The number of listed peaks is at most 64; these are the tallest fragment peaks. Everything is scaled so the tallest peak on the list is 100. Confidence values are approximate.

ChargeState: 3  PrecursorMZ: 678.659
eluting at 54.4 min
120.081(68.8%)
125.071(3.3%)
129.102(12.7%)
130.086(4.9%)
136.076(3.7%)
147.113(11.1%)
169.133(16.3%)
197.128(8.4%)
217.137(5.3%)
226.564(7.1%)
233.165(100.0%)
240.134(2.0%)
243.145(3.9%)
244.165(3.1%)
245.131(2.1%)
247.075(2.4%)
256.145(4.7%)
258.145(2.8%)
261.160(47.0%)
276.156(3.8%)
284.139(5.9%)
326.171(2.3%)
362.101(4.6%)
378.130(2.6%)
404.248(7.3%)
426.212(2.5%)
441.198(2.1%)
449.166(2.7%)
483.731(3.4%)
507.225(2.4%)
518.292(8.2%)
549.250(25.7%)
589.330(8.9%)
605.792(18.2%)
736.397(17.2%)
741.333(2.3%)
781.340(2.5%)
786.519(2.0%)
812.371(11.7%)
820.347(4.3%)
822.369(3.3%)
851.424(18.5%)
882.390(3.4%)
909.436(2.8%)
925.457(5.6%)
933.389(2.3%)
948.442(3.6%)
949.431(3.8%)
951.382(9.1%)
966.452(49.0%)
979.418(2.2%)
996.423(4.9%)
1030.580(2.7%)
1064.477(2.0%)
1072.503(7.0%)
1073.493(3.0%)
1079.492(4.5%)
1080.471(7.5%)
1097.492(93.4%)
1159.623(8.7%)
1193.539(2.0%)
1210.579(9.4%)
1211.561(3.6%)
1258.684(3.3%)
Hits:
  AMHSGLSGAILNTSEDATMK, probability 90%
Formula: C83H140N24O31S2
Intensity explained: 8%
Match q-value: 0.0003
Species: Fervidobacterium pennivorans
Cleavage: one end was not made by the enzyme
Identified fragments:
120.081(68.8%) = n/a
125.071(3.3%) = n/a
129.102(12.7%) = y1-H2O
130.086(4.9%) = y1-NH3
136.076(3.7%) = n/a
147.113(11.1%) = y1
169.133(16.3%) = n/a
197.128(8.4%) = n/a
217.137(5.3%) = n/a
226.564(7.1%) = n/a
233.165(100.0%) = n/a
240.134(2.0%) = n/a
243.145(3.9%) = n/a
244.165(3.1%) = n/a
245.131(2.1%) = n/a
247.075(2.4%) = n/a
256.145(4.7%) = n/a
258.145(2.8%) = n/a
261.160(47.0%) = n/a
276.156(3.8%) = n/a
284.139(5.9%) = n/a
326.171(2.3%) = n/a
362.101(4.6%) = n/a
378.130(2.6%) = n/a
404.248(7.3%) = n/a
426.212(2.5%) = n/a
441.198(2.1%) = n/a
449.166(2.7%) = n/a
483.731(3.4%) = n/a
507.225(2.4%) = n/a
518.292(8.2%) = n/a
549.250(25.7%) = n/a
589.330(8.9%) = n/a
605.792(18.2%) = n/a
736.397(17.2%) = n/a
741.333(2.3%) = b8
781.340(2.5%) = y7
786.519(2.0%) = n/a
812.371(11.7%) = b9
820.347(4.3%) = n/a
822.369(3.3%) = n/a
851.424(18.5%) = n/a
882.390(3.4%) = y8
909.436(2.8%) = n/a
925.457(5.6%) = b10
933.389(2.3%) = n/a
948.442(3.6%) = n/a
949.431(3.8%) = n/a
951.382(9.1%) = n/a
966.452(49.0%) = n/a
979.418(2.2%) = n/a
996.423(4.9%) = y9
1030.580(2.7%) = n/a
1064.477(2.0%) = n/a
1072.503(7.0%) = n/a
1073.493(3.0%) = n/a
1079.492(4.5%) = n/a
1080.471(7.5%) = n/a
1097.492(93.4%) = n/a
1159.623(8.7%) = n/a
1193.539(2.0%) = n/a
1210.579(9.4%) = n/a
1211.561(3.6%) = n/a
1258.684(3.3%) = n/a

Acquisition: Sample species: Fervidobacterium pennivorans DSM 9078. Conditions of this sample: strain: DSM 9078; genome: CP003260. Protease used: trypsin. Data were collected on Orbitrap Exploris 480.